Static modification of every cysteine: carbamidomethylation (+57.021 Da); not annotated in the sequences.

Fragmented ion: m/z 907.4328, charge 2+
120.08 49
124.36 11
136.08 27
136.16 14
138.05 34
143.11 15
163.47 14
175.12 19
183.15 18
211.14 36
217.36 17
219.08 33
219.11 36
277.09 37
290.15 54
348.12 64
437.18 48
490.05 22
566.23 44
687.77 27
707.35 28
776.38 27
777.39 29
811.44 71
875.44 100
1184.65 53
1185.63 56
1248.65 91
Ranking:
  FAAM[Oxidation]EPIYPSQVAAM[Oxidation]R	0.90
Mods: oxidation on M4 and oxidation on M15; Formula: C80H124N20O24S2; Precursor error: -1.6 ppm; Bond coverage: 6 of 15; Measured neutral mass: 1812.851 Da
What each peak is: 120.08: imm F; 136.08: imm Y; 175.12: y1; 183.15: PI-CO internal; 211.14: PI internal; 219.08: AM[Oxidation] internal; 219.11: b2; 277.09: M[Oxidation]E internal; 290.15: b3; 348.12: AM[Oxidation]E internal; 437.18: b4; 566.23: b5; 811.44: y8-CH4SO; 875.44: y8; 1184.65: y11-CH4SO; 1248.65: y11

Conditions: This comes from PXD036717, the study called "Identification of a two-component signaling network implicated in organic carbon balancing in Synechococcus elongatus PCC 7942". The sample material stems from Synechococcus elongatus PCC 7942 = FACHB-805. Sample conditions: strain: PCC 7942; material: cells; genotype: sucrose export strain (CscB-SPS); extract: streptavidin-enriched biotinylated proteins; comparison: RpaA-APEX2 bait versus parent strain without fusion. Cleavage enzyme: trypsin. Acquisition was done on Q Exactive. Processing: isotope clusters collapsed and converted to charge 1; other peaks left as measured.